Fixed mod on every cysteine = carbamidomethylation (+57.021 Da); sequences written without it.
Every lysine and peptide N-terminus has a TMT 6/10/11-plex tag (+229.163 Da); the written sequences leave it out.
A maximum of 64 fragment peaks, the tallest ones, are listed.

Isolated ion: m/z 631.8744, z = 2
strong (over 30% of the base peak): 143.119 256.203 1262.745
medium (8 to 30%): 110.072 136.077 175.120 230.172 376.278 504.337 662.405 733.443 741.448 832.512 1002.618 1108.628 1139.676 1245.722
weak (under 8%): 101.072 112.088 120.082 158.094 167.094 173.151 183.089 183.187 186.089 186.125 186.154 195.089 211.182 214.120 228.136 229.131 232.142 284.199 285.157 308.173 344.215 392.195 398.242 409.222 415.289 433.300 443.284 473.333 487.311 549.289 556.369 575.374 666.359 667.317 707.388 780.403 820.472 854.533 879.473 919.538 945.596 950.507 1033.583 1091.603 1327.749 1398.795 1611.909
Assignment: NVIGQIYAR, probable
Modified residues: only the fixed ones
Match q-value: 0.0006
Source protein: Nucleoside diphosphate kinase (ndk, Q0K958)
Species: Cupriavidus necator
Order taken from the database: G4-Q5, Y7-A8
Annotated peaks:
101.07: immonium Q
112.09: immonium R-NH3
136.08: immonium Y
158.09: y1-NH3
175.12: y1
229.13: y2-NH3
230.17: whole tag
344.22: b1
392.20: y3-NH3
409.22: y3
415.29: a2
443.28: b2
556.37: b3
707.39: y6
741.45: b5
820.47: y7
854.53: b6
919.54: y8
1262.75: precursor

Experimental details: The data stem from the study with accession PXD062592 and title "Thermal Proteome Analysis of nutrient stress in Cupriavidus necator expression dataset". Sample organism: Cupriavidus necator H16. Sample details: strain: H16; material: cells. Proteins were digested with trypsin. Mass spectrometer used: Q Exactive. Fragment peaks have been charge-reduced to 1+ wherever their charge could be determined.